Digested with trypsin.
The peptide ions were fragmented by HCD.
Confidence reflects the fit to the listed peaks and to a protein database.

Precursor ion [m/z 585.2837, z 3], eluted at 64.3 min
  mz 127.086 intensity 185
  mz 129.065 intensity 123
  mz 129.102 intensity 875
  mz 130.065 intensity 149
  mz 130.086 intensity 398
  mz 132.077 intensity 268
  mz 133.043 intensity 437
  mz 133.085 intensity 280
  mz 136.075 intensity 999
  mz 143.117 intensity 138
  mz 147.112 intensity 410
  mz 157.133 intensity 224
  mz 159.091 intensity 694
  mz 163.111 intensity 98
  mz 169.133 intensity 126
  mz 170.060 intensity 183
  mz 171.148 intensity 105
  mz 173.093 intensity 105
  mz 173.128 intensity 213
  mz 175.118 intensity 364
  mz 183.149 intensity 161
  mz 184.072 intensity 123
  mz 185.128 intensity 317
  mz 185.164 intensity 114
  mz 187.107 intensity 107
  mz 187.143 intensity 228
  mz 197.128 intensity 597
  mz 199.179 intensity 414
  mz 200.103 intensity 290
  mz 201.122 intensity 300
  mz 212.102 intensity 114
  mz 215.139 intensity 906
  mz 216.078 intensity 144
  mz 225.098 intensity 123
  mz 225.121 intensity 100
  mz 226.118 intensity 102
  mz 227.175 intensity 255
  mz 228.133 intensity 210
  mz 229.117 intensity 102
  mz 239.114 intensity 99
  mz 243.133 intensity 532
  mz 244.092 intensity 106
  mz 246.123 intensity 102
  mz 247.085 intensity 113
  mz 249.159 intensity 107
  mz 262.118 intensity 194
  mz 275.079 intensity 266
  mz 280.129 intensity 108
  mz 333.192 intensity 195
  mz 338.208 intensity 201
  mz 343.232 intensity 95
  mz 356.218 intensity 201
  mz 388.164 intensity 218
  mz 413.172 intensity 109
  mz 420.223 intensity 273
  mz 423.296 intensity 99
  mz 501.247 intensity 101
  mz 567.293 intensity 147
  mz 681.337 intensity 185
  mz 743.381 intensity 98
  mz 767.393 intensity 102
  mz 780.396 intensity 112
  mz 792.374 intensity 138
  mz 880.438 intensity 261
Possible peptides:
#1 EIILNC(cam)MAQNFSWK 0.99
Mods: carbamidomethylation on C6
Molecular formula: C78H120N20O22S2
Calculated monoisotopic mass: 1752.8327 Da
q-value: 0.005
Observed mass: 1752.829 Da
Fragment matches: 215.139: a2, 129.102: y1-H2O, 159.091: imm W, 243.133: b2, 133.043: imm C(cam), 147.112: y1, 130.086: y1-NH3, 420.223: y3, 880.438: y7, 388.164: int LNC(cam), 356.218: b3, 338.208: b3-H2O, 333.192: y2, 681.337: y5, 567.293: y4, 792.374: y6-NH3, 501.247: int ILNC(cam), 225.121: b2-H2O, 743.381: b6